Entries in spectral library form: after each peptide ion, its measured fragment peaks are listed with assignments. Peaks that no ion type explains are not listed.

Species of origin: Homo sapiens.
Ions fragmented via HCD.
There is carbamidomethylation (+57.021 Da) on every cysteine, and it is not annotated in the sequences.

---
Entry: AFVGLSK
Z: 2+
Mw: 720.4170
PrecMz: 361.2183
mz_values: [120.082,129.103,130.087,143.119,147.114,171.113,191.119,201.126,216.136,217.120,219.114,219.149,234.146,247.146,258.146,270.182,304.170,329.222,347.231,357.213,386.243,404.253,485.313,503.322,650.391]
intensity_values: [100,18,6,5,10,5,80,3,16,1,22,6,38,2,3,4,3,2,8,5,3,31,4,50,5]
ann: ["imm F","y1-H2O+","y1-NH3+","int. GL-CO","y1+","int. GL","a2+","int. LS","y2-H2O+","y2-NH3+","b2+","int. FV-CO","y2+","int. FV","int. GLS","int. VGL","int. FVG","y3-H2O+","y3+","int. VGLS","y4-H2O+","y4+","y5-H2O+","y5+","y6+"]
ID confidence: 99%